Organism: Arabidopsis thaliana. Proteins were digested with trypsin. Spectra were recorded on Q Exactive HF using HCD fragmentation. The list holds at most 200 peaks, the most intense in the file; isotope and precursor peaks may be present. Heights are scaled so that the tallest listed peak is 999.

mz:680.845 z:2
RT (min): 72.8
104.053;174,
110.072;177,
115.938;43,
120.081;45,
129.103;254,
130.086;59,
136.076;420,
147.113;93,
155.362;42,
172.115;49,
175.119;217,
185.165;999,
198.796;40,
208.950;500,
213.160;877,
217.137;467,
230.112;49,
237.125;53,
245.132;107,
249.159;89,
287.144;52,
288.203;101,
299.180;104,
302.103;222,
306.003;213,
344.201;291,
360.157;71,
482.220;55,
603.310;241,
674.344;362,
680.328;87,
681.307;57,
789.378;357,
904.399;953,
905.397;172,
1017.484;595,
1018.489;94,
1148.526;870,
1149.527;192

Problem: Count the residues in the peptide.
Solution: Residue count: 12.

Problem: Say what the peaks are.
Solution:
175.12,y1+ +R
288.20,y2+ +I
603.31,y5+ +GEE
674.34,y6+ +A
789.38,y7+ +D
904.40,y8+ +D
1017.48,y9+ +I
1148.53,y10+ +M
213.16,b2+ +LV
344.20,b3+ +M
185.17,a2+
217.14,int. MI-CO
245.13,int. MI
360.16,int. MID
104.05,M immonium
905.40,y8+ isotope
1018.49,y9+ isotope
1149.53,y10+ isotope

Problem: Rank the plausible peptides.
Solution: LVMIDDAGEEIR [99%]

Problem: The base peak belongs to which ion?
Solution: m/z 185.165 is due to a2+, that is, the first 2 residues (LV), charge 1+, minus CO.

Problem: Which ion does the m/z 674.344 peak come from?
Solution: m/z 674.344 corresponds to y6+, i.e. the last 6 residues (AGEEIR), charge 1+.

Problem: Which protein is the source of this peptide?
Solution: UDP-glycosyltransferase 91C1 (UGT91C1, Q9LTA3), residues 413 to 424 (shared; other genes: 2).